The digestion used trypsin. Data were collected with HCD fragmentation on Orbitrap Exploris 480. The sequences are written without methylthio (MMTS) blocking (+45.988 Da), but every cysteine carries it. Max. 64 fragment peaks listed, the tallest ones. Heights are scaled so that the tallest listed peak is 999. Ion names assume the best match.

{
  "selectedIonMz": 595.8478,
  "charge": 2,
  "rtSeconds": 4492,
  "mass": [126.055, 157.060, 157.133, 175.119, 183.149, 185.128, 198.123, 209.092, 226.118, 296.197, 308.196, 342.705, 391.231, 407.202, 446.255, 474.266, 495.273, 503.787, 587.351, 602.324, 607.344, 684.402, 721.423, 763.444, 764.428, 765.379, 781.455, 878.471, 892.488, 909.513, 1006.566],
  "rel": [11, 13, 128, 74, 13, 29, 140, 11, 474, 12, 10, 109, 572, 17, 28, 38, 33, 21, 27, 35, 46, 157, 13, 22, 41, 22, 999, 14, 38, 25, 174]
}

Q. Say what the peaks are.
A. 157.133: a2, 175.119: y1, 185.128: b2, 198.123: int(PQ-CO), 226.118: int(PQ), 308.196: int(PPI), 342.705: y6 2+, 391.231: y7 2+, 446.255: y8-H2O 2+, 474.266: y4, 495.273: y9-NH3 2+, 503.787: y9 2+, 587.351: y5, 607.344: int(PPIALD), 684.402: y6, 763.444: y7-H2O, 764.428: y7-NH3, 781.455: y7, 892.488: y8-NH3, 909.513: y8, 1006.566: y9

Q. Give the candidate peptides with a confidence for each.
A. AIPQPPIALDR
Probability: 99%
Other candidates: none found

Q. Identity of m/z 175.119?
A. For m/z 175.119, the assignment is y1: the last residue (R), charge 1+.

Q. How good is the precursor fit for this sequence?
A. That is an error of -0.7 ppm, since the calculated m/z is 595.8482.

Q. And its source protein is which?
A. Mechanosensitive ion channel MscS domain-containing protein (AXG93_1774s1370, A0A176W1U8), residues 377 to 387.

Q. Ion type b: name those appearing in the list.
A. b2.